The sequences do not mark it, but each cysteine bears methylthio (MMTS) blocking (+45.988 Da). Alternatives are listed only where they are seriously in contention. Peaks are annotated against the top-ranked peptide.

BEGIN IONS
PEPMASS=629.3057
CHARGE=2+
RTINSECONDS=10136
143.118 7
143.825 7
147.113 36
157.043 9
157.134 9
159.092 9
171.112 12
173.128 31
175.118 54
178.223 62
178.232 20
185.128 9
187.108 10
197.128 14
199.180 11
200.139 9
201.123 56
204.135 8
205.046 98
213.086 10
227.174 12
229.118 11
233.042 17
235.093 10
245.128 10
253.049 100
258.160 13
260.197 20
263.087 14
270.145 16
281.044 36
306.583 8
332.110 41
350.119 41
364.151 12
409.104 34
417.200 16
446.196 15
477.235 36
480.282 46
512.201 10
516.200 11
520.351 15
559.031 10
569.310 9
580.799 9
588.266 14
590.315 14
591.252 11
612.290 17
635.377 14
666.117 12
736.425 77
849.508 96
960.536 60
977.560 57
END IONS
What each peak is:
y1: 147.113
int IL-CO: 199.180
int IL: 227.174
a2: 253.049
y2: 260.197
b2: 281.044
int TDF: 364.151
b3: 409.104
int LTDF: 477.235
y8-H2O++: 480.282
y4: 520.351
y5: 635.377
y6: 736.425
y7: 849.508
y8-NH3: 960.536
y8: 977.560
Sequence: CMQLTDFILK [firm]
Mods: only the fixed ones; Calculated monoisotopic mass: 1256.5967 Da; Precursor mass error: +0.1 ppm; Intensity explained: 47%; Observed mass: 1256.597 Da; Order not fixed by the main ion series: C1-M2, F7-I8

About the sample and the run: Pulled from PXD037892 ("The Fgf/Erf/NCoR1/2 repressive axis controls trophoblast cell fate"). Organism: Mus musculus. Anti-FLAG M2 co-immunoprecipitation from nuclear extracts of Tbl1x-3xFlag trophoblast stem cells; on-bead trypsin/LysC digestion; nano RSLC coupled to Orbitrap Fusion Lumos or Q Exactive HF. Recorded for this sample: strain: TSGFP trophoblast stem cell line; material: trophoblast stem cells; genotype: Tbl1x-3xFlag overexpression; treatment: PD0325901; dose: 3 µM; extract: anti-FLAG co-immunoprecipitation of nuclear extract, on-bead digest; method: Orbitrap Fusion Lumos. Enzymatic digestion was performed using trypsin. Peptides were fragmented with HCD.